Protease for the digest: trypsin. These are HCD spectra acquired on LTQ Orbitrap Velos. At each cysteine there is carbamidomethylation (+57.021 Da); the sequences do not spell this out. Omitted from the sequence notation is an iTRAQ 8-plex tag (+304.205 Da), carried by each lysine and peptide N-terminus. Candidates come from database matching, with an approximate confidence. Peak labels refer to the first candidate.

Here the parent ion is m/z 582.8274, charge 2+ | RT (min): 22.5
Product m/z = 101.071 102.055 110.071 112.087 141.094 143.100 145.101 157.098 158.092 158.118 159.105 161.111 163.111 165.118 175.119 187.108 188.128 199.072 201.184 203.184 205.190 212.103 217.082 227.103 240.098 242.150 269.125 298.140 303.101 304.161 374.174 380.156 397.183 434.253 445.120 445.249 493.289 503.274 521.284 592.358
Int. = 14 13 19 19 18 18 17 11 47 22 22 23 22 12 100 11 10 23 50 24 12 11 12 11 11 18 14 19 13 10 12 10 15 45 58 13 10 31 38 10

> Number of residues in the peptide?
A total of 7 residues.

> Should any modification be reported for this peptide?
Negative.

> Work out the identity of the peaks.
{"y1": 175.119, "y2": 304.161, "b1": 434.253, "b2": 521.284, "y1-NH3": 158.092, "b2-H2O": 503.274, "a2": 493.289, "a3": 592.358, "Imm-Q": 101.071, "Imm-E": 102.055, "Imm-R-NH3": 112.087}

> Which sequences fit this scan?
ESVIQER - almost certain, 99%

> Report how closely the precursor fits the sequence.
A theoretical m/z of 582.8299 puts the error at -4.3 ppm.

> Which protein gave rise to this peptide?
DNA-directed RNA polymerase III subunit RPC3 (Polr3c, Q5XIL3, Rattus norvegicus), residues 350 to 356 (other genes whose proteins hold it: 1).